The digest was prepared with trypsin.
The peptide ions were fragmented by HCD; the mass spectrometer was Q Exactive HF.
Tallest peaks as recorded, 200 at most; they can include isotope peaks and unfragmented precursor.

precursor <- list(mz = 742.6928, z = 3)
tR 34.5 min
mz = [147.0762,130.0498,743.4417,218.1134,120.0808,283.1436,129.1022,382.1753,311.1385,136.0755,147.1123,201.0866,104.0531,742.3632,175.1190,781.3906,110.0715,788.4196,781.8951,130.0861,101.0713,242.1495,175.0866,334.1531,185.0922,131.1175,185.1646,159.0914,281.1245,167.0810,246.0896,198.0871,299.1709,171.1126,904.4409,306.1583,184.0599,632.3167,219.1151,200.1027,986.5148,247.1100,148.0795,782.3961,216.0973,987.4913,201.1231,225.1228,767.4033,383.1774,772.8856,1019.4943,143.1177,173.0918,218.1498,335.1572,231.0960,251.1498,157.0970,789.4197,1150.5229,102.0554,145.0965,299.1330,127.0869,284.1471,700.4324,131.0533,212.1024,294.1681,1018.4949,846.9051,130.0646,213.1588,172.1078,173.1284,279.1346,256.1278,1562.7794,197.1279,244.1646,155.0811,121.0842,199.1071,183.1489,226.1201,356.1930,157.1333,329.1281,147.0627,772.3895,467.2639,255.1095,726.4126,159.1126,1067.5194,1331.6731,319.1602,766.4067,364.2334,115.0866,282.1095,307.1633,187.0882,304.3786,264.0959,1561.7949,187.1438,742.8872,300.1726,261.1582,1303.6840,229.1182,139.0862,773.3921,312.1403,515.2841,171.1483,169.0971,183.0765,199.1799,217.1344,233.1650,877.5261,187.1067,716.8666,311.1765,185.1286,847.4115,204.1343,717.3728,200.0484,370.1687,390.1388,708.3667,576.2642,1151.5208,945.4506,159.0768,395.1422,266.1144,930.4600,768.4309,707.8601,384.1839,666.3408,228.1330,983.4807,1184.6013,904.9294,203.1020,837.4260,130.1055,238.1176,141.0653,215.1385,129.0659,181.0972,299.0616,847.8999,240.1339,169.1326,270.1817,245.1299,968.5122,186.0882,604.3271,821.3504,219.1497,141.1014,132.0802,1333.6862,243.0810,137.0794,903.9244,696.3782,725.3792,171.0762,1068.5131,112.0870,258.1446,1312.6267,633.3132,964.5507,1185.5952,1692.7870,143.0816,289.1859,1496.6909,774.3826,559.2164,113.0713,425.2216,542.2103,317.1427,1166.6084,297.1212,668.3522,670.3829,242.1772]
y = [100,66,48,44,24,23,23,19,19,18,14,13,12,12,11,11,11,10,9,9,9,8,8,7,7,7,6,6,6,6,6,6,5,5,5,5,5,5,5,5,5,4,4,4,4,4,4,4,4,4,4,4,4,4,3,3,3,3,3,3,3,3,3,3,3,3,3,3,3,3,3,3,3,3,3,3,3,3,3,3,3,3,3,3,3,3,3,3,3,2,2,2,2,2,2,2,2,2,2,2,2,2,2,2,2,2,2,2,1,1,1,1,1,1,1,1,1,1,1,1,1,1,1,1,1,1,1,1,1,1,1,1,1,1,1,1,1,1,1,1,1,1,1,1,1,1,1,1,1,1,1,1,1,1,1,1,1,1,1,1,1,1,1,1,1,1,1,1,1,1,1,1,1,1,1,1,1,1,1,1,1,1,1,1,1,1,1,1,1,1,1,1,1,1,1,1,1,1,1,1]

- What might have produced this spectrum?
  FYAIHRPTPTFTEMNTTAQ
How sure: 99%

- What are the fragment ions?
  y1 147.0762, y2 218.1134, y3 319.1602, b2 311.1385, b3 382.1753, b5 632.3167, b6 788.4196, b8 986.5148, b11 1331.6731, b11 2+ 666.3408, b12 2+ 716.8666, b13 2+ 781.3906, b14 2+ 846.9051, b15 2+ 903.9244, y1-H2O 129.0659, y1-NH3 130.0498, y2-H2O 200.1027, y2-NH3 201.0866, b8-H2O 968.5122, b10-H2O 1166.6084, b12-H2O 2+ 707.8601, b13-H2O 2+ 772.3895, b13-NH3 2+ 772.8856, b16-H2O 2+ 945.4506, a2 283.1436, a5 604.3271, a11 1303.6840, internal-TA-CO 145.0965, internal-TA-H2O 155.0811, internal-AI-CO 157.1333, internal-PT-CO 171.1126, internal-TA 173.0918, internal-PT-H2O 181.0972, internal-TT-H2O 185.0922, internal-AI 185.1286, internal-NT-H2O 198.0871, internal-PT 199.1071, internal-TT 203.1020, internal-NT 216.0973, internal-TE 231.0960, internal-MN 246.0896, internal-IH 251.1498, internal-HR 294.1681, internal-NTT-H2O 299.1330, internal-NTT 317.1427, internal-PTFTE 576.2642, immonium Q 101.0713, immonium E 102.0554, immonium M 104.0531, immonium H 110.0715, immonium R-NH3 112.0870, immonium F 120.0808, immonium Y 136.0755, immonium F 13C 121.0842, immonium Y 13C 137.0794, y1 13C 148.0795, y2 13C 219.1151, a2 13C 284.1471, b2 13C 312.1403, b3 13C 383.1774, b3 13C2 384.1839, b12-H2O 2+ 13C 708.3667, b12 2+ 13C 717.3728, b13-NH3 2+ 13C 773.3921, b13 2+ 13C 781.8951, b13 2+ 13C2 782.3961, b6 13C 789.4197, b14 2+ 13C 847.4115

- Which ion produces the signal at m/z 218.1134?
  The ion y2 gives the peak at m/z 218.1134; it corresponds to the last 2 residues (AQ), charge 1+.